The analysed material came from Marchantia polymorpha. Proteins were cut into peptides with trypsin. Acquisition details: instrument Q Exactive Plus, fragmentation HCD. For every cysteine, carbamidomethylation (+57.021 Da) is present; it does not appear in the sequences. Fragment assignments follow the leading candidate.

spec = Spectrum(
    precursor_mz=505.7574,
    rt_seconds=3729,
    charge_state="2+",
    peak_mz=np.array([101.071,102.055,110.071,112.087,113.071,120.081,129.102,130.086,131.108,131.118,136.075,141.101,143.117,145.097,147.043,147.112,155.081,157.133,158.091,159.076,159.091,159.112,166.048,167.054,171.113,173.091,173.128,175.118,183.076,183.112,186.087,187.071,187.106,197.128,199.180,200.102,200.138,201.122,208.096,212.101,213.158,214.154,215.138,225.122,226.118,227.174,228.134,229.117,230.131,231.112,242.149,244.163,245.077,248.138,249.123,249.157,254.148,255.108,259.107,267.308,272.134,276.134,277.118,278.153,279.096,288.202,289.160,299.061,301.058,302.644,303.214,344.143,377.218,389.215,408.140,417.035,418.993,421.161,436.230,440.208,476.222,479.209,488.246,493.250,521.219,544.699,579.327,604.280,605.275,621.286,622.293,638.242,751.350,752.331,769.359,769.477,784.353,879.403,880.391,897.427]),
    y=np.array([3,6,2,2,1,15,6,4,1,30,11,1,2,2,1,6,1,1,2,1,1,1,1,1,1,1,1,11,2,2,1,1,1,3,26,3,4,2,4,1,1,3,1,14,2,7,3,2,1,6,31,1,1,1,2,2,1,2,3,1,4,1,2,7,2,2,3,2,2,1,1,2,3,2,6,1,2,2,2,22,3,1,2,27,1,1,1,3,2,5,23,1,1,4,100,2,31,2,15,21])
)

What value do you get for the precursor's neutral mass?
1009.500 Da. Working: subtract the proton mass 1.00728 from the m/z, then multiply by 2.

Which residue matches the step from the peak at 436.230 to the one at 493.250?
Observed 57.020, residue mass 57.021, matched to glycine (G).

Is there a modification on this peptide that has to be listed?
No.

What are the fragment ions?
101.071 = immonium Q, 102.055 = immonium E, 112.087 = immonium R-NH3, 120.081 = immonium F, 158.091 = y1-NH3, 159.076 = int. EG-CO, 175.118 = y1, 187.071 = int. EG, 214.154 = a2, 225.122 = b2-NH3, 242.149 = b2, 248.138 = int. QF-CO, 249.123 = int. FE-CO, 259.107 = int. FE-H2O, 272.134 = y2-NH3, 276.134 = int. QF, 277.118 = int. FE, 289.160 = y2, 302.644 = y5-H2O^2, 389.215 = b3, 436.230 = y3, 440.208 = y7-H2O^2, 476.222 = y4-NH3, 493.250 = y4, 604.280 = y5-H2O, 622.293 = y5, 751.350 = y6-H2O, 752.331 = y6-NH3, 769.359 = y6, 879.403 = y7-H2O, 880.391 = y7-NH3, 897.427 = y7

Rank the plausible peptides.
IQFEGFNR (0.99)

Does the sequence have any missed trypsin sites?
There are none.